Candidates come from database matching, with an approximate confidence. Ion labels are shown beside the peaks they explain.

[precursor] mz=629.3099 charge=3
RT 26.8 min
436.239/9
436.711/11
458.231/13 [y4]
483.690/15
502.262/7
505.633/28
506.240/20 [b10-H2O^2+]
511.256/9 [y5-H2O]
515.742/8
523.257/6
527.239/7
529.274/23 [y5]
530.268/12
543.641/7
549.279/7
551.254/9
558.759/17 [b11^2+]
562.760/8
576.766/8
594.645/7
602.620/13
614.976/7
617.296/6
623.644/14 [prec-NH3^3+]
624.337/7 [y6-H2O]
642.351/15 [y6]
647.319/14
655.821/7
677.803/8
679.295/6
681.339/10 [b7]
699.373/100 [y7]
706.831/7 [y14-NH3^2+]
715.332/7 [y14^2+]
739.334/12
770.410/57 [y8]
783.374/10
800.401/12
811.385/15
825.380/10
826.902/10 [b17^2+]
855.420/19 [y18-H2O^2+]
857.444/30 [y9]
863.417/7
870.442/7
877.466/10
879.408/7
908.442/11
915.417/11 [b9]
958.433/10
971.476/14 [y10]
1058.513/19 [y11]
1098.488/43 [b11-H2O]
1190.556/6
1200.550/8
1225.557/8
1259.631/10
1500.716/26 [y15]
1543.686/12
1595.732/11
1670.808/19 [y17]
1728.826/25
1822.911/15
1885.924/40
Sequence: [Carbamidomethyl]-TGGLAHSFSNSAGLASHSK
Conf.: moderate
Other contenders: nothing close
Measured neutral mass: 1884.908 Da

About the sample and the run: The sample comes from Zeuxo ezoensis. Proteins were cut into peptides with trypsin. The instrument used was timsTOF Pro.